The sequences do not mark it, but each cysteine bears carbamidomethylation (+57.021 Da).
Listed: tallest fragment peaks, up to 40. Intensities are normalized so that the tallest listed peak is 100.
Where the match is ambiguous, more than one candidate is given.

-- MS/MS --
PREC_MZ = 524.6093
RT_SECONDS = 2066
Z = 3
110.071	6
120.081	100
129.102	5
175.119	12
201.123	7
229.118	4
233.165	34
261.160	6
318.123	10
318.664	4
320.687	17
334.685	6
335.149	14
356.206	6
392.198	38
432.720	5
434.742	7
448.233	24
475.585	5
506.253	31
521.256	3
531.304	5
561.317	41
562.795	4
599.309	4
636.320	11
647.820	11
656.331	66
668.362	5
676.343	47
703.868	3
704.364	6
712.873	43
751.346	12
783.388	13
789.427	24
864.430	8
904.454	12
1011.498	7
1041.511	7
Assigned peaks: 110.071 H immonium, 120.081 F immonium, 175.119 y1, 201.123 DL-CO internal, 229.118 DL internal, 233.165 a2, 261.160 b2, 318.123 y2-NH3, 334.685 b5 2+, 335.149 y2, 392.198 b6 2+, 448.233 y3, 475.585 y11 3+, 506.253 b8 2+, 521.256 y8 2+, 531.304 b4, 561.317 y4, 562.795 b9 2+, 599.309 y9 2+, 647.820 y10-NH3 2+, 656.331 y10 2+, 668.362 b5, 676.343 y5, 703.868 y11-H2O 2+, 704.364 y11-NH3 2+, 712.873 y11 2+, 783.388 b6, 789.427 y6, 904.454 y7, 1011.498 b8, 1041.511 y8
Leading candidate: FLNRHDLDLICR
Estimated confidence: 0.99
Other candidates: none found
Modifications: only the fixed ones
Molecular formula: C68H110N22O19S
Calculated monoisotopic mass: 1570.8038 Da
Bonds covered: 11 of 11
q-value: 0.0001
Organism: Homo sapiens
Measured neutral mass: 1570.806 Da
Stretches of unproven order: none

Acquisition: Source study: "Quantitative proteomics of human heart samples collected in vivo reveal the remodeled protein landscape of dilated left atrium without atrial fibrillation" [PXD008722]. The biological source of the sample is Homo sapiens. Experimental condition: material: right atrium biopsy; clinical group: mitral valve regurgitation; fraction: 5. Proteins were cut into peptides with trypsin. How were the spectra acquired? On Q Exactive, using HCD.